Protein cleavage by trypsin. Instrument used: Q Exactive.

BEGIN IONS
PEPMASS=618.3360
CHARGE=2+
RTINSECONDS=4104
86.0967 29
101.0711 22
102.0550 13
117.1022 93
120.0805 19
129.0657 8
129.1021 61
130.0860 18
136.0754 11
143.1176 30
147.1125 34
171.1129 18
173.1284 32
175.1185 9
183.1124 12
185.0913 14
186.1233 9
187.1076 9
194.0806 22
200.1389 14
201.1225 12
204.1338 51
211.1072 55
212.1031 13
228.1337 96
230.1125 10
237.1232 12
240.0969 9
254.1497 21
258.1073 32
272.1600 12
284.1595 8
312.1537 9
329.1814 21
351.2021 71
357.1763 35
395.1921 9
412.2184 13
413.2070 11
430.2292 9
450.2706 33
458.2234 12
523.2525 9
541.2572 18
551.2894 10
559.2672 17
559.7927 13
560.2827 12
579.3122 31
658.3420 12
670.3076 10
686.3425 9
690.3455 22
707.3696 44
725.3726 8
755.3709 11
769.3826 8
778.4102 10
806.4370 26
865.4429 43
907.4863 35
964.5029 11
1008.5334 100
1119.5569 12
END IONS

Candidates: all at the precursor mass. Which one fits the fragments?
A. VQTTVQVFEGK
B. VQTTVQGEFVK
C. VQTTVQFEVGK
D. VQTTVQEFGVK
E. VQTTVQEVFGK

Candidate E, VQTTVQEVFGK. In terms of matched b and y ions, the counts are 10 for A, 9 for B, 10 for C, 10 for D and 12 for E.

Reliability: 99%
Annotated peaks: 101.0711 (Imm-Q); 102.0550 (Imm-E); 120.0805 (Imm-F); 129.1021 (y1-18); 130.0860 (y1-17); 147.1125 (y1); 173.1284 (TV-28 internal); 183.1124 (TV-18 internal); 186.1233 (y2-18); 187.1076 (y2-17); 200.1389 (a2); 201.1225 (TV internal); 204.1338 (y2); 211.1072 (b2-17); 212.1031 (QT-18 internal); 228.1337 (b2); 230.1125 (QT internal); 240.0969 (QE-18 internal); 258.1073 (QE internal); 312.1537 (b3-17); 329.1814 (b3); 351.2021 (y3); 357.1763 (VQE internal); 412.2184 (b4-18); 430.2292 (b4); 450.2706 (y4); 458.2234 (TVQE internal); 559.7927 (y10-18^2+); 560.2827 (y10-17^2+); 579.3122 (y5); 690.3455 (y6-17); 707.3696 (y6); 806.4370 (y7); 907.4863 (y8); 1008.5334 (y9); 1119.5569 (y10-17)